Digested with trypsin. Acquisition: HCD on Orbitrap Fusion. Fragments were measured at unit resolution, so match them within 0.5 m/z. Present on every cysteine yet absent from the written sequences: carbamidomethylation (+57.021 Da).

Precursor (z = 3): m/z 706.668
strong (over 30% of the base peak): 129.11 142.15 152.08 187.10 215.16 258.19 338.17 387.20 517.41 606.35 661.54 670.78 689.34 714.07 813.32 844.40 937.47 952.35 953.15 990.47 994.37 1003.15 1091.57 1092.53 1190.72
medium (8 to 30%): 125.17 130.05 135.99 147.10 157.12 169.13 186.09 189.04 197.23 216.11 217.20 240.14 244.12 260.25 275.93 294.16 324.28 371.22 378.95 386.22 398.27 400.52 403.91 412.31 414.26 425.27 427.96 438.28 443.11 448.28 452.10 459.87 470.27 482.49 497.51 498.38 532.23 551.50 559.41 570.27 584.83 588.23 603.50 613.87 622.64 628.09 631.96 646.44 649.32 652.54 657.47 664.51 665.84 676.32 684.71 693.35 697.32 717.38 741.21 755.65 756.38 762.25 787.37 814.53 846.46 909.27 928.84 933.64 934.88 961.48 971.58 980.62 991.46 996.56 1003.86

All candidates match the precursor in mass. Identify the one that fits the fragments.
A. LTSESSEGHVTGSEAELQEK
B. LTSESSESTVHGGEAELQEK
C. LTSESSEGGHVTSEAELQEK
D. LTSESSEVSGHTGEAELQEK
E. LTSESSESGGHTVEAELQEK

A, namely LTSESSEGHVTGSEAELQEK.

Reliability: almost certain, 99%
Fragment annotation: y1 = 147.10, y4 = 517.41, y5 = 646.44, y6 = 717.38, y7 = 846.46, y8 = 933.64, y9 = 990.47, y10 = 1091.57, y11 = 1190.72, y12++ = 664.51, y16++ = 844.40, y17+++ = 606.35, y18++ = 952.35, y19++ = 1003.15, b2 = 215.16, y1-H2O = 129.11, y3-H2O = 386.22, a2 = 187.10, y9 M+1 = 991.46, y10 M+1 = 1092.53